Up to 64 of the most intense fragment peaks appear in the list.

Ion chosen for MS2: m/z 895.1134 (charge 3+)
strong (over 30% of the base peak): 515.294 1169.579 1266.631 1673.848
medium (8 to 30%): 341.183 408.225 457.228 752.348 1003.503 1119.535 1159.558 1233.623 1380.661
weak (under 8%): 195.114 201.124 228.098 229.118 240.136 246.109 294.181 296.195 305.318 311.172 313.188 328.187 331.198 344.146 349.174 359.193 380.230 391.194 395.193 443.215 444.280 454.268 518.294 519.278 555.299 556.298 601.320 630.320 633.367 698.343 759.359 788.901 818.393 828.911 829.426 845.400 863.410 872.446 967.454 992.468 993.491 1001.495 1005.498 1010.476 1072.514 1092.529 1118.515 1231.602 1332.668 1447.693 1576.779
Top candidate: TGSLLEDFFPPVNPPAEIEDPKDR (confidence 99%)
Molecular formula: C121H183N29O40
Matched intensity: 72%
Backbone bonds with an ion: 15 of 23
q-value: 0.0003
Precursor neutral mass: 2682.318 Da
Residues whose order the peaks leave open: T1-S3, L5-E6, D7-F8, P11-V12, P21-R24
What each peak is: 195.114 internal PP | 201.124 internal SL | 228.098 b3-18 | 246.109 b3 | 294.181 internal PPV | 311.172 internal PVN | 331.198 a4 | 341.183 b4-18 | 359.193 b4 | 395.193 internal PPAE | 408.225 internal PPVN | 443.215 internal AEIE | 454.268 b5-18 | 515.294 y4 | 601.320 b6 | 630.320 y5 | 698.343 b7-18 | 759.359 y6 | 788.901 y14(2+) | 828.911 y15-17(2+) | 845.400 b8-18 | 863.410 b8 | 872.446 y7 | 992.468 b9-18 | 1001.495 y8 | 1010.476 b9 | 1072.514 y9 | 1169.579 y10 | 1266.631 y11 | 1380.661 y12 | 1576.779 y14 | 1673.848 y15

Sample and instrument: organism=Verticillium dahliae JR2. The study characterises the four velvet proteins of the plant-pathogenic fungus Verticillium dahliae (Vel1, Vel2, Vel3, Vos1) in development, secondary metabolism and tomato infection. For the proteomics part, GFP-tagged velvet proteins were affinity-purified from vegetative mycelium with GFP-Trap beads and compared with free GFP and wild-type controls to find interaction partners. Sample conditions: strain: JR2; material: mycelium; medium: potato dextrose medium; time: 72 h growth; extract: GFP-Trap affinity pull-down. Digest: trypsin. Spectra from Q Exactive HF. Charge deconvolution was applied to those fragments whose charge was readable.